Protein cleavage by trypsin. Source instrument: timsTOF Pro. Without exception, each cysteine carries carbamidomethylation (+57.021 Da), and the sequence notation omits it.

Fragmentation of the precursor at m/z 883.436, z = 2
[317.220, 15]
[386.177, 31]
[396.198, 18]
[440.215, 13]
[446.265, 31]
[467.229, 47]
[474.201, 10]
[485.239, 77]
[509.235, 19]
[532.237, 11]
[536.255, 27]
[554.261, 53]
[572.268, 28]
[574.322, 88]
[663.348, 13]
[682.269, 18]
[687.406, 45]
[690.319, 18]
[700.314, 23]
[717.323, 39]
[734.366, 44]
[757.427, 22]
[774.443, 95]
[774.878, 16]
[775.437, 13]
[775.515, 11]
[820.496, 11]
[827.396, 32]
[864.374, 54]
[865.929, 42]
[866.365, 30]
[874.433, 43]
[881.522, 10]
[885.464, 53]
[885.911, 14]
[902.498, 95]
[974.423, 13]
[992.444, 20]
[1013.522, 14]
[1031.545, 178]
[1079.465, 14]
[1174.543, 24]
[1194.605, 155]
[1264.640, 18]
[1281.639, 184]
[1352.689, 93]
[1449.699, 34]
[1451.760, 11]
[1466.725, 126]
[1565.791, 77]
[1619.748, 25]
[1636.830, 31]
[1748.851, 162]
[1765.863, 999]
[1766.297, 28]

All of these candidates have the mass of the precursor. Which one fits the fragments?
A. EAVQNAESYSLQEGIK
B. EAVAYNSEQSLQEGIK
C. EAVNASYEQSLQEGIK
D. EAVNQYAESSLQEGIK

C
In terms of matched b and y ions, the counts are 11 for A, 14 for B, 19 for C and 12 for D.

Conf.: 99%
Annotated peaks: y3+ at 317.220 | y4+ at 446.265 | y5+ at 574.322 | y6+ at 687.406 | y7+ at 774.443 | y8+ at 902.498 | y9+ at 1031.545 | y10+ at 1194.605 | y11+ at 1281.639 | y12+ at 1352.689 | y13+ at 1466.725 | y14+ at 1565.791 | y15+ at 1636.830 | b5+ at 485.239 | b6+ at 572.268 | b8+ at 864.374 | b9+ at 992.444 | b10+ at 1079.465 | b15+ at 1619.748 | y8-NH3+ at 885.464 | y9-H2O+ at 1013.522 | y13-NH3+ at 1449.699 | y14-NH3++ at 774.878 | b5-H2O+ at 467.229 | b6-H2O+ at 554.261 | b7-H2O+ at 717.323 | b9-H2O+ at 974.423 | b11-H2O+ at 1174.543 | precursor-H2O++ at 874.433 | precursor+ at 1765.863